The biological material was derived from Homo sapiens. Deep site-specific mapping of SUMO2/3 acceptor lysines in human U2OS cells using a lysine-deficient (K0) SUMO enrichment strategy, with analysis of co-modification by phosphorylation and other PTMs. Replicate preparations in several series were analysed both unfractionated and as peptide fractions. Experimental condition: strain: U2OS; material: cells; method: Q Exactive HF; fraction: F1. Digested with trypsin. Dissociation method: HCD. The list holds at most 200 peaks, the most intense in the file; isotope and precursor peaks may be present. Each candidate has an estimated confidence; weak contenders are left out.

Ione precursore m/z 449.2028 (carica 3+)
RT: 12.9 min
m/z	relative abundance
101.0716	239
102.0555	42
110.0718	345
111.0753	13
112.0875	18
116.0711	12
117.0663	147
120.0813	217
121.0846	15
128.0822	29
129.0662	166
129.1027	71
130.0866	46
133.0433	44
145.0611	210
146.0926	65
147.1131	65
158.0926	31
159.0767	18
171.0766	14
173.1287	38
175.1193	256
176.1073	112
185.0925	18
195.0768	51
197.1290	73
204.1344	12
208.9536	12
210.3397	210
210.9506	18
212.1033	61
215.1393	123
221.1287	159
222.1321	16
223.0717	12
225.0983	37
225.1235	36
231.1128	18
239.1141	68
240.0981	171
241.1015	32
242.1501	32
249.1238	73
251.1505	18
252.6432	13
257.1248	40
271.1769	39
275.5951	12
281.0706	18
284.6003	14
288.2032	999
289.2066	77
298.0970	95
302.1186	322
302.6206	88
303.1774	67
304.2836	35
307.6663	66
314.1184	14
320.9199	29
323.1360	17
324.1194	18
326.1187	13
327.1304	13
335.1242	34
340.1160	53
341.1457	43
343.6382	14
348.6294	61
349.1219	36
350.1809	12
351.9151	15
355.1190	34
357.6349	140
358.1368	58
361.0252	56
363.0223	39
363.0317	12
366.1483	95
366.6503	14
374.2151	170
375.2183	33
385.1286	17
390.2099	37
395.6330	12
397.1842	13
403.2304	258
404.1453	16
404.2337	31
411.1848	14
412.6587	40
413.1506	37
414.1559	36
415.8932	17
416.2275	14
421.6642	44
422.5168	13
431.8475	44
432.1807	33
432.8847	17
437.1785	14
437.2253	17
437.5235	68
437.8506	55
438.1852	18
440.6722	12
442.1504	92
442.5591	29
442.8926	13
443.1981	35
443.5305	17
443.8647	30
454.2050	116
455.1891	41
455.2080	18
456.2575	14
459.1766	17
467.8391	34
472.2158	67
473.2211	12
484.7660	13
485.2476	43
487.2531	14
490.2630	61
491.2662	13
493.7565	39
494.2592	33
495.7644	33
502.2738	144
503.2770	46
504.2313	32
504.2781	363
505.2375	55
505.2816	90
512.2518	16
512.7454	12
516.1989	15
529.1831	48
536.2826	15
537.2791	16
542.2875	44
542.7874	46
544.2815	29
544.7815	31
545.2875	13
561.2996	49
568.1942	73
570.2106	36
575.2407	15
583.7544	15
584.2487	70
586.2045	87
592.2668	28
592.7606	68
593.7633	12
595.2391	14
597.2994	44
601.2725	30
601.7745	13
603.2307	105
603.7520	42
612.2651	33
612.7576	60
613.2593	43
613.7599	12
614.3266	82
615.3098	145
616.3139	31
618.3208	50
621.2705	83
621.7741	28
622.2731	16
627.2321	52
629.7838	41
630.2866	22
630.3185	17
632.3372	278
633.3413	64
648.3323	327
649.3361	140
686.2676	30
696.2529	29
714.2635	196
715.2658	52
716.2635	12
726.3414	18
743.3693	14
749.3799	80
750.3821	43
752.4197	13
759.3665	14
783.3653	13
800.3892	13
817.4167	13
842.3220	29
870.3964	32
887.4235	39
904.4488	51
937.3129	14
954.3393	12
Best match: SGC(+57.02)HSGQQTDLR [confident]
PTMs: carbamidomethylation on C3 | Elemental formula: C51H84N20O21S | Calculated mass: 1344.5841 Da | Mass error: +1.9 ppm | Cleavages seen: 10 of 11 | Organism: Homo sapiens | Neutral mass: 1344.587 Da
Fragment matches: y2+ 288.2032, y4+ 504.2781, imm. H 110.0718, y5+ 632.3372, y3+ 403.2304, y1+ 175.1193, imm. Q 101.0716, b2+ 145.0611, b7+ 714.2635, a2+ 117.0663, y5-NH3+ 615.3098, b7++ 357.6349, int. C(+57.02)H 298.0970, b4+ 442.1504, y4+ M+1 505.2816, b6+ 586.2045, y11-NH3++ 621.2705, y5-H2O+ 614.3266, y2+ M+1 289.2066, b6-H2O+ 568.1942, y10-NH3++ 592.7606, y5-H2O++ 307.6663, y5+ M+1 633.3413, b7-H2O++ 348.6294, b7++ M+1 358.1368, b7+ M+1 715.2658, y8+ 904.4488, b5+ 529.1831, imm. C(cam) 133.0433, b8++ 421.6642, y11++ 629.7838, b8-H2O++ 412.6587, int. QQ 257.1248, y8-NH3+ 887.4235, y2-NH3+ 271.1769, int. HS 225.0983, b8-NH3++ 413.1506, a4+ 414.1559, b7-NH3++ 349.1219, p-H2O+++ 443.1981, int. GC(+57.02)H 355.1190, y3+ M+1 404.2337, y5-NH3+ M+1 616.3139, y1-NH3+ 158.0926, y10++ 601.2725, a7+ 686.2676, b8+ 842.3220, b7-H2O+ 696.2529, y10-H2O++ 592.2668, y11-NH3++ M+1 621.7741, y11++ M+1 630.2866, imm. R-NH3 112.0875, p-H2O+++ M+1 443.5305, int. C(+57.02)HS 385.1286, y11-NH3++ M+2 622.2731, y9-H2O++ 512.2518, y4-NH3+ 487.2531, y6-NH3+ 743.3693, b6-H2O++ 284.6003, y7-NH3+ 800.3892, y10++ M+1 601.7745, y4++ 252.6432, y7+ 817.4167, imm. H M+1 111.0753, b7+ M+2 716.2635, y9-NH3++ 512.7454